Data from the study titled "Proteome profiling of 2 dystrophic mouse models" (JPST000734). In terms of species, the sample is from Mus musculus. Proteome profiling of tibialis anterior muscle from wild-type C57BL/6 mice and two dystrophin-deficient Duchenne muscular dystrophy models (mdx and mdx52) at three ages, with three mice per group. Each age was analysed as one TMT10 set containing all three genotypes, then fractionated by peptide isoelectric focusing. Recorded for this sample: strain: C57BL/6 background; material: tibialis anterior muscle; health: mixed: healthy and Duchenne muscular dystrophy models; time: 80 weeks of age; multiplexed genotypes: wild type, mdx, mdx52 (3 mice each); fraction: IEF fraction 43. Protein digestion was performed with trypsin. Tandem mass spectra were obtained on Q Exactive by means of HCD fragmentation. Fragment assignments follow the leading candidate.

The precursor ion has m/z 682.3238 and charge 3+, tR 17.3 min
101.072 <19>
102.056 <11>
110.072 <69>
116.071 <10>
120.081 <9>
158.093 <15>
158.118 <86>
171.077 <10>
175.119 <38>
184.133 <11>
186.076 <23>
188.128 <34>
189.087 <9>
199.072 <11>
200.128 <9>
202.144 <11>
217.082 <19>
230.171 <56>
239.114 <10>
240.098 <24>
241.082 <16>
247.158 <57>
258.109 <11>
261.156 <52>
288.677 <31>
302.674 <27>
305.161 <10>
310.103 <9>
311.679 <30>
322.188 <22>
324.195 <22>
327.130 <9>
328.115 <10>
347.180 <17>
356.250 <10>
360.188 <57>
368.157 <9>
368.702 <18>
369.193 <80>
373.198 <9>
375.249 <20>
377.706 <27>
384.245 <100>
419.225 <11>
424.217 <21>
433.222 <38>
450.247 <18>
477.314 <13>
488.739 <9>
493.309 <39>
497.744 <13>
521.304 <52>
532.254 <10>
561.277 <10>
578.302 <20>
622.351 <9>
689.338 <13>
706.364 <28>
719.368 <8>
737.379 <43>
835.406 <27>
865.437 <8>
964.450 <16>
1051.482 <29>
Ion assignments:
384.245  b2
369.193  b5^2+
110.072  imm. H
360.188  b5-18^2+
230.171  cleaved tag
261.156  b3^2+
521.304  b3
737.379  b5
493.309  a3
175.119  y1
433.222  b6^2+
311.679  b4^2+
1051.482  y8
706.364  y5
835.406  y6
302.674  b4-18^2+
240.098  internal-QE-18
322.188  y2
424.217  b6-18^2+
578.302  y4
101.072  imm. Q
217.082  internal-TD
450.247  y3
964.450  y7
158.093  y1-17
497.744  b7^2+
689.338  y5-17
258.109  internal-QE
199.072  internal-TD-18
102.056  imm. E
356.250  a2
532.254  b8-18^2+
239.114  internal-HT
305.161  y2-17
561.277  y4-17
622.351  b4
189.087  internal-TD-28
120.081  imm. F
488.739  b7-18^2+
865.437  b6
719.368  b5-18
Leading candidate: [TMT6plex]-PGHTDQESEEQQQFR - 99%
Calculated mass: 2043.9449 Da; Precursor mass error: +2.3 ppm; Intensity explained: 70%; Bond coverage: 13 of 14; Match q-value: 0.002; Source protein: Calpain-3 (Capn3, Q64691); Taxon: Mus musculus; Observed mass: 2043.950 Da